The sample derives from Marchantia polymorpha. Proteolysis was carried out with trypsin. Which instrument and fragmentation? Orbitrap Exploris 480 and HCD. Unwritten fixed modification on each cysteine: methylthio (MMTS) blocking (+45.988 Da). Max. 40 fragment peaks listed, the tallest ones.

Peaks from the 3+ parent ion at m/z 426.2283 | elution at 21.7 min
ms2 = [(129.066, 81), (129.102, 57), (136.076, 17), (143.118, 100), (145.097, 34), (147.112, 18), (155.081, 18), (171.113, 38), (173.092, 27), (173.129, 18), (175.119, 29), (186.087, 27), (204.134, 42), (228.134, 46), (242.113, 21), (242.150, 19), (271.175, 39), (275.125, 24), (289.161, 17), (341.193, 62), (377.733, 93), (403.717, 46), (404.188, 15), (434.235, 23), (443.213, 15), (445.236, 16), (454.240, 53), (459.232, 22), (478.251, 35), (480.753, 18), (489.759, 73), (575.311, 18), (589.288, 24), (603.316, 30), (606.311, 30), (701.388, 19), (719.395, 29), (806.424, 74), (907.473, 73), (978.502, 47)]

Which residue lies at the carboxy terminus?
K = lysine.

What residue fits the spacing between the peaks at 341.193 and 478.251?
Here the gap is 137.058, a match for histidine (H) with its residue mass of 137.059.

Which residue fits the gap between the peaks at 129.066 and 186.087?
The distance between the peaks is 57.021, which fits the residue mass of glycine (G), 57.021.

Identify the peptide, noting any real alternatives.
AGGIATSIQHHGK
Estimated probability: 0.99

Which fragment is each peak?
* 147.112 = y1
* 204.134 = y2
* 341.193 = y3
* 478.251 = y4
* 606.311 = y5
* 719.395 = y6
* 806.424 = y7
* 403.717 = y7 2+
* 907.473 = y8
* 454.240 = y8 2+
* 978.502 = y9
* 489.759 = y9 2+
* 603.316 = y12 2+
* 129.066 = b2
* 186.087 = b3
* 129.102 = y1-H2O
* 589.288 = y5-NH3
* 445.236 = y8-H2O 2+
* 480.753 = y9-H2O 2+
* 143.118 = internal-GI-CO
* 145.097 = internal-AT-CO
* 155.081 = internal-AT-H2O
* 171.113 = internal-GI
* 173.092 = internal-AT
* 228.134 = internal-GGI
* 242.150 = internal-IQ
* 275.125 = internal-HH

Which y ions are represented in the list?
y1, y2, y3, y4, y5, y6, y7, y8, y9 and y12.

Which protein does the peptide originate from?
MGS-like domain-containing protein (AXG93_961s1090, A0A176VTH2), residues 332 to 344; the same sequence is also encoded elsewhere (other genes: 1).

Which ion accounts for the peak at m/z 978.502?
The peak at m/z 978.502 comes from y9, that is, the last 9 residues (ATSIQHHGK), charge 1+.

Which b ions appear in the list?
b2 and b3.